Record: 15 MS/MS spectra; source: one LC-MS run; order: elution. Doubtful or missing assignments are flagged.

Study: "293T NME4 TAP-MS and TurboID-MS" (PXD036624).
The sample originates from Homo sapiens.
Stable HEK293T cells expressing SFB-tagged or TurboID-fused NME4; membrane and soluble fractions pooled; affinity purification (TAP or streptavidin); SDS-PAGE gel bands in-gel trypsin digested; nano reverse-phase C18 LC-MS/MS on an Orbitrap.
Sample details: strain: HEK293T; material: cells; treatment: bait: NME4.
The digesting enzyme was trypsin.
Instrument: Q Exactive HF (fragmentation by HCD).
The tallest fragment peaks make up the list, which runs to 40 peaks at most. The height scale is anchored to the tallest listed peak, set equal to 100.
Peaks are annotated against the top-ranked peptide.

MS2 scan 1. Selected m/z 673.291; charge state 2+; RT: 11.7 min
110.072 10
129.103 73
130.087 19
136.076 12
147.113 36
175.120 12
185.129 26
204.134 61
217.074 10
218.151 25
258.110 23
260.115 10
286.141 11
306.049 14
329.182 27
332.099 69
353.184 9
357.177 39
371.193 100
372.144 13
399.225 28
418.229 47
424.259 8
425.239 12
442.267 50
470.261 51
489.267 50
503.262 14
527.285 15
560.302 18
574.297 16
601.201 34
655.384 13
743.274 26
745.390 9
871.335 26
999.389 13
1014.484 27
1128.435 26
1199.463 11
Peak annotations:
* 129.103 = y1-H2O
* 332.099 = b3
* 147.113 = y1
* 601.201 = b6
* 1014.484 = y10
* 329.182 = y3-H2O
* 1128.435 = b11
* 743.274 = b8
* 871.335 = b9
* 218.151 = y2
* 258.110 = DAA internal
* 130.087 = y1-NH3
* 372.144 = b8++
* 999.389 = b10
* 1199.463 = b12
* 110.072 = imm H
* 745.390 = y7
Call: HGDPGDAAQQEAK and a sodium ion in place of a proton (+21.982 Da), position not fixed by the fragments, probability 90%
Source protein: Programmed cell death protein 5 (PDCD5, O14737)
Protein positions: 21-33

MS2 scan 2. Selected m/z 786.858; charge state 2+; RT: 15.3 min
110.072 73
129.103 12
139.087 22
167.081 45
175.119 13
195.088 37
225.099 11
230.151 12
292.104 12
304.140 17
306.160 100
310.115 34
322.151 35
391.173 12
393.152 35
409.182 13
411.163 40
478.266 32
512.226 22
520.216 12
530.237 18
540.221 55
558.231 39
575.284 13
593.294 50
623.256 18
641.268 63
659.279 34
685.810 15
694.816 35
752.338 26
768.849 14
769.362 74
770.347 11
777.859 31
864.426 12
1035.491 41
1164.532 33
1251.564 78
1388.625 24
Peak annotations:
* 306.160 = y2
* 1251.564 = y12
* 110.072 = imm H
* 167.081 = b2-H2O
* 1035.491 = y10
* 411.163 = HSEG internal
* 322.151 = b3
* 694.816 = y13++
* 1164.532 = y11
* 777.859 = precursor-H2O++
* 1388.625 = y13
* 304.140 = b3-H2O
* 685.810 = y13-H2O++
* 175.119 = y1
* 409.182 = b4
* 864.426 = y8
* 391.173 = b4-H2O
* 225.099 = HS internal
Call: [Acetyl]-AAHSEGNTTAGLDMR, probability 75%

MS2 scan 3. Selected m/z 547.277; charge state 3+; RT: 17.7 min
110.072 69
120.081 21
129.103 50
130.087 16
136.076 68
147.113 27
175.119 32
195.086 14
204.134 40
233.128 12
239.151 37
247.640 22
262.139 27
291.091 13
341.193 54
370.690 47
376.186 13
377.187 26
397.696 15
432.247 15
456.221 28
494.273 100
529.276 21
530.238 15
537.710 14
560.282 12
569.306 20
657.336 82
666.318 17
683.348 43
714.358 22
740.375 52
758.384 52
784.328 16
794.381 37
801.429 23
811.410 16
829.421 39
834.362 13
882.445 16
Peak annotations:
* 494.273 = b4
* 657.336 = b5
* 110.072 = imm H
* 136.076 = imm Y
* 341.193 = y3
* 740.375 = b6-H2O
* 758.384 = b6
* 129.103 = y1-H2O
* 370.690 = b6-H2O++
* 683.348 = y6
* 204.134 = y2
* 829.421 = b7
* 794.381 = y7-NH3
* 456.221 = y4
* 147.113 = y1
* 801.429 = a7
* 247.640 = b4++
* 569.306 = y5
* 666.318 = y6-NH3
* 882.445 = y8
* 130.087 = y1-NH3
* 811.410 = y7
* 397.696 = y7-NH3++
* 195.086 = HG internal
Call: [Delta:H(2)C(2)]-VRPDYTAQNLDHGK, probability 80%

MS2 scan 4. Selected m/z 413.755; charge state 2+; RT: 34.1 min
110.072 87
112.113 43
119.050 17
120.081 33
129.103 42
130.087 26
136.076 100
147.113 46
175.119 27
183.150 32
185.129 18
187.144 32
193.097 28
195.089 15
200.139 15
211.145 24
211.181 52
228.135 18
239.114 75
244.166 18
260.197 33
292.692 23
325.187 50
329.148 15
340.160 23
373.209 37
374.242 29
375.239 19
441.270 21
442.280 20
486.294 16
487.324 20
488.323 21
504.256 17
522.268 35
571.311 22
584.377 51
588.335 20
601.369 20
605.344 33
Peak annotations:
* 211.181 = a2
* 147.113 = y1
* 129.103 = y1-H2O
* 260.197 = y2
* 130.087 = y1-NH3
* 571.311 = y5-NH3
* 588.335 = y5
Call: [Delta:H(2)C(2)]-VLQAELK, probability 70%; alternatively EILPNLK, probability 10%
The evidence is split between these peptides.

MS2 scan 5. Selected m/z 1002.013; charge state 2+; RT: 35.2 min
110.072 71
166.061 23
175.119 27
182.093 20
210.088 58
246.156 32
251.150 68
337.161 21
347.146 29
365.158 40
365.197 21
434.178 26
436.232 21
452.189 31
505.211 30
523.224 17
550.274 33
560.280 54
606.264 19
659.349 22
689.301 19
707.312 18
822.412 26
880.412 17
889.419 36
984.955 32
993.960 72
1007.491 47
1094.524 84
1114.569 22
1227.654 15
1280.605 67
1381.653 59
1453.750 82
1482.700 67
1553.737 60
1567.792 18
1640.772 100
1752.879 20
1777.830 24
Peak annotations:
* 1453.750 = y13
* 110.072 = imm H
* 251.150 = b2
* 550.274 = b5
* 175.119 = y1
* 1114.569 = y10
* 365.197 = b3
* 436.232 = b4
* 1752.879 = y16
* 1567.792 = y14
* 1227.654 = y11
Call: IHNANPELTD[Dehydrated]GQIQAMLR, probability 25%; alternatively IHNANPELT[Dehydrated]DGQIQAMLR, probability 15%
Too few site-determining ions to place the modification firmly.

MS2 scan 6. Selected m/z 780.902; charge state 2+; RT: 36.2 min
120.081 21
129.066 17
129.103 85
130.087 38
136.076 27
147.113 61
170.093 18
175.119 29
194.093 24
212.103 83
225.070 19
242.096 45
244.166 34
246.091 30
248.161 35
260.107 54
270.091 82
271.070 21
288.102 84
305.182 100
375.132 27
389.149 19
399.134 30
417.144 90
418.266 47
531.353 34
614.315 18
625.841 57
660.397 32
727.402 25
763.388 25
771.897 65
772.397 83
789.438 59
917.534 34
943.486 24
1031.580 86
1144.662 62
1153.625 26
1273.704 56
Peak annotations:
* 305.182 = y3
* 417.144 = b3
* 1031.580 = y9
* 129.103 = y1-H2O
* 288.102 = b2
* 772.397 = precursor-NH3++
* 270.091 = b2-H2O
* 771.897 = precursor-H2O++
* 1144.662 = y10
* 147.113 = y1
* 789.438 = y7
* 1273.704 = y11
* 260.107 = a2
* 418.266 = y4
* 130.087 = y1-NH3
* 248.161 = y2
* 917.534 = y8
* 531.353 = y5
* 660.397 = y6
* 399.134 = b3-H2O
* 389.149 = a3
* 129.066 = a1
Call: [Acetyl]-NMEINKEELLGTK, probability 75%

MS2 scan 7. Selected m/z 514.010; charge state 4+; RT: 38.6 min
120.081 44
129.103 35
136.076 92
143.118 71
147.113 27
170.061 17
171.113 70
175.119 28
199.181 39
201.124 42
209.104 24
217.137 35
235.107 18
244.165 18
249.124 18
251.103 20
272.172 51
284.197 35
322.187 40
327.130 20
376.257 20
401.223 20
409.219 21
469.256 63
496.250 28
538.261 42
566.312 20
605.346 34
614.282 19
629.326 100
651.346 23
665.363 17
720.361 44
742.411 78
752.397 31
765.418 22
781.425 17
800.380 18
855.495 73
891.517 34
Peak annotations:
* 136.076 = imm Y
* 469.256 = b4
* 120.081 = imm F
* 322.187 = b3
* 129.103 = y1-H2O
* 891.517 = y8
* 147.113 = y1
* 209.104 = b2
* 376.257 = y3
* 566.312 = b5
Call: AHIFPMADDYSDSLITKK selected as M+1, probability 90%
Share of listed intensity explained: 27%
Source protein: 5-aminolevulinate synthase, non-specific, mitochondrial (ALAS1, P13196)
Protein positions: 226-243

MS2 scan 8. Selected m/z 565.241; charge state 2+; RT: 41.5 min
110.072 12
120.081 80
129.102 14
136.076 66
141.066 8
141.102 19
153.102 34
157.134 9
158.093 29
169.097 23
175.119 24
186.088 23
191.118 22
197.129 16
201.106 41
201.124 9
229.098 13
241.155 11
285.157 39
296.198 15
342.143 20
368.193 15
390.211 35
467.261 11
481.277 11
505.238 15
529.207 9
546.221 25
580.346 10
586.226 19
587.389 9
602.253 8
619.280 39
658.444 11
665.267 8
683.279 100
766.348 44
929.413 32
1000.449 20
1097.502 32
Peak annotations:
* 683.279 = y6
* 120.081 = imm F
* 201.106 = b2-H2O
* 191.118 = a2
* 342.143 = y6++
* 586.226 = y5
* 110.072 = imm H
* 529.207 = y4
* 665.267 = y6-H2O
Call: AFPMPGFD[Dehydrated]EH, probability 30%; alternatively AFPMPGFDE[Dehydrated]H, probability 10%
Too few site-determining ions to place the modification firmly.

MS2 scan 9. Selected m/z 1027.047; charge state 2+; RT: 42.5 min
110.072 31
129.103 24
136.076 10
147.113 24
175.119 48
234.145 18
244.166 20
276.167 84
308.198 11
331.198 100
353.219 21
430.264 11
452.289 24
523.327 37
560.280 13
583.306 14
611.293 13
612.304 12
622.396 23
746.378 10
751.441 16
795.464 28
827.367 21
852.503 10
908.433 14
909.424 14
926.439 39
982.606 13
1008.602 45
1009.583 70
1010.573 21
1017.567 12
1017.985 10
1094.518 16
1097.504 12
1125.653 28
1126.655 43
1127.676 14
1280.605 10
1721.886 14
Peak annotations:
* 331.198 = y3
* 1126.655 = y11 M+1
* 926.439 = b8
* 110.072 = imm H
* 1125.653 = y11
* 147.113 = y1
* 129.103 = y1-H2O
* 827.367 = b7
* 234.145 = y2
* 583.306 = PPISST internal
* 908.433 = b8-H2O
* 611.293 = b5
* 308.198 = PPI internal
* 430.264 = y4
Call: LSSWHTDVPPISSTLVPSK selected as M+2, probability 90%
Share of listed intensity explained: 39%
Source protein: Centrosomal protein of 97 kDa (CEP97, Q8IW35)
Protein positions: 646-664

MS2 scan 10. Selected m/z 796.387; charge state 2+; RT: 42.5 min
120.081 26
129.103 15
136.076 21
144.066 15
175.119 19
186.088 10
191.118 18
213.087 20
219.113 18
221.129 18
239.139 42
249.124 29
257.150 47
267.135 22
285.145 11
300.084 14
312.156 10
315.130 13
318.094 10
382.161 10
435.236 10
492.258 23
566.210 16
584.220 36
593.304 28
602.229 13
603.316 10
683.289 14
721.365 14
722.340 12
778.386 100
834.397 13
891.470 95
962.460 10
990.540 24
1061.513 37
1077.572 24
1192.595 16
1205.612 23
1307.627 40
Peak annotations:
* 778.386 = y7
* 891.470 = y8
* 257.150 = a2
* 1307.627 = y12
* 584.220 = b5-H2O
* 593.304 = y5
* 1077.572 = y10
* 990.540 = y9
* 492.258 = y4
* 267.135 = b2-H2O
* 136.076 = imm Y
* 175.119 = y1
* 1192.595 = y11
* 144.066 = a1
* 300.084 = DDS-H2O internal
* 683.289 = b6-H2O
* 721.365 = y6
* 602.229 = b5
* 285.145 = b2
* 318.094 = DDS internal
* 186.088 = GQ internal
* 435.236 = y3
* 382.161 = b3-H2O
Call: [Acetyl]-EIDDSVLGQTGPYR, probability 70%

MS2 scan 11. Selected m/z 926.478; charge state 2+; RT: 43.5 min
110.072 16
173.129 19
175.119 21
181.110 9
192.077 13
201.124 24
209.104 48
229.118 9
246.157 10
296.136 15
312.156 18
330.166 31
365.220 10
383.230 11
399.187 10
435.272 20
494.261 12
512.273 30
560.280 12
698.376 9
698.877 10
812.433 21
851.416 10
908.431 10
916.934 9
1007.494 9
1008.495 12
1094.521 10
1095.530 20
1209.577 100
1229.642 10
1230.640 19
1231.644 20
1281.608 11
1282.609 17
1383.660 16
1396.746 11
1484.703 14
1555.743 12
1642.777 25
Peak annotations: no ion series assigned
Call: not identified

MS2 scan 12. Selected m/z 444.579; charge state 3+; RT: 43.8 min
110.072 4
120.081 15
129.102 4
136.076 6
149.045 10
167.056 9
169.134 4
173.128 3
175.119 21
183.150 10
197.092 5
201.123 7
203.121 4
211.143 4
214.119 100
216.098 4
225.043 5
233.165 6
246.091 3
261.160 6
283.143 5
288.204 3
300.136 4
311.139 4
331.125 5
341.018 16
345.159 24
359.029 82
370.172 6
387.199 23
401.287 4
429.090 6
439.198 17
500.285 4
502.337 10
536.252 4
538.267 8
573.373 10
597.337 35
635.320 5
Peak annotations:
* 597.337 = y5
* 387.199 = y3
* 175.119 = y1
* 439.198 = b3
* 120.081 = imm F
* 538.267 = b4
* 136.076 = imm Y
* 370.172 = y3-NH3
* 283.143 = a2
* 635.320 = b5
* 500.285 = y4
* 311.139 = b2
Call: FYQVPVPLPDR selected as M+1, probability 99%
Share of listed intensity explained: 30%
Source protein: Small ribosomal subunit protein uS7m (MRPS7, Q9Y2R9)
Protein positions: 167-177

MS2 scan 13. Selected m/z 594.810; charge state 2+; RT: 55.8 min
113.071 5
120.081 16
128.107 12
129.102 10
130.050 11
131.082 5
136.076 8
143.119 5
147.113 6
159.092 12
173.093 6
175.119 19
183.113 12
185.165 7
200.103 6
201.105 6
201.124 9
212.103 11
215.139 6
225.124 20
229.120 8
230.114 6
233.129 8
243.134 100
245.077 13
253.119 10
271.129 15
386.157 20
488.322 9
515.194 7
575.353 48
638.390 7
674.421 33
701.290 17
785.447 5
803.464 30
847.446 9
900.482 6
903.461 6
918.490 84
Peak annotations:
* 243.134 = a2
* 918.490 = y8
* 575.353 = y5
* 674.421 = y6
* 803.464 = y7
* 386.157 = b3
* 175.119 = y1
* 271.129 = b2
* 245.077 = DE internal
* 183.113 = SL-H2O internal
* 130.050 = a1
* 253.119 = b2-H2O
* 201.124 = SL internal
* 488.322 = y4
* 229.120 = ID internal
* 515.194 = b4
* 900.482 = y8-H2O
* 785.447 = y7-H2O
Call: [Acetyl]-DIDEVSSLLR, probability 75%

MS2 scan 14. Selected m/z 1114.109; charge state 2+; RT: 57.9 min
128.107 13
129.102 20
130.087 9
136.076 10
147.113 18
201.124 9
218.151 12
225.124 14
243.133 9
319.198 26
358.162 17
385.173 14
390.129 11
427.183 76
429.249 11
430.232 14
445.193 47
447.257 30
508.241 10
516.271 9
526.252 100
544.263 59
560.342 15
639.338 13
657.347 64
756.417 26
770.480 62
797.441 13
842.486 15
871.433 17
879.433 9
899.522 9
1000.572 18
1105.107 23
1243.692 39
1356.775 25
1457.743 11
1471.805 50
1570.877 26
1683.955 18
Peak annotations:
* 526.252 = b5-H2O
* 427.183 = b4-H2O
* 657.347 = b6
* 770.480 = y7
* 544.263 = b5
* 1471.805 = y13
* 445.193 = b4
* 1243.692 = y11
* 447.257 = y4
* 1570.877 = y14
* 319.198 = y3
* 756.417 = b7
* 1356.775 = y12
* 1105.107 = precursor-H2O++
* 129.102 = y1-H2O
* 147.113 = y1
* 1000.572 = y9
* 1683.955 = y15
* 358.162 = b3
* 842.486 = y15++
* 560.342 = y5
* 225.124 = b2-H2O
* 430.232 = y4-NH3
* 128.107 = a1
* 639.338 = b6-H2O
* 218.151 = y2
* 1457.743 = b13
* 429.249 = y4-H2O
* 516.271 = a5
* 201.124 = y2-NH3
* 899.522 = y8
* 243.133 = b2
* 130.087 = y1-NH3
Call: [Acetyl]-ISDSVLVDIKDTEPLIQTAK, probability 90%
Share of listed intensity explained: 92%
Source protein: T-complex protein 1 subunit epsilon (CCT5, P48643)
Protein positions: 151-170

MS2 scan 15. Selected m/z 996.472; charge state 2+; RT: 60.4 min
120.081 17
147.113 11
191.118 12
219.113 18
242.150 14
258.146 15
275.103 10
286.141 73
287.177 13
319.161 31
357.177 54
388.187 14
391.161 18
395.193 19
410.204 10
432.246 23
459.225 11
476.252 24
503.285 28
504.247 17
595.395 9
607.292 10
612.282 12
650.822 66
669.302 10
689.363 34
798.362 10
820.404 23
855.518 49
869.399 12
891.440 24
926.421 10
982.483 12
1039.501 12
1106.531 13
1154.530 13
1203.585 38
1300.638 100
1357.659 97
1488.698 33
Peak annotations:
* 1300.638 = y12
* 1357.659 = y13
* 286.141 = b3
* 650.822 = y12++
* 357.177 = b4
* 1203.585 = y11
* 689.363 = y6
* 1488.698 = y14
* 319.161 = y3
* 503.285 = y5
* 891.440 = y8
* 476.252 = a5
* 820.404 = y7
* 432.246 = y4
* 219.113 = AF internal
* 120.081 = imm F
* 504.247 = b5
* 258.146 = a3
* 242.150 = GIA internal
* 1154.530 = b12-H2O
* 1106.531 = y10
* 191.118 = AF-CO internal
* 612.282 = PPSQAM internal
* 147.113 = y1
* 410.204 = PPSQ internal
Call: N[Deamidated]GIAFMGPPSQAMWALGDK, probability 98%
Share of listed intensity explained: 78%
Source protein: Acetyl-CoA carboxylase 1 (ACACA, Q13085)
Protein positions: 225-243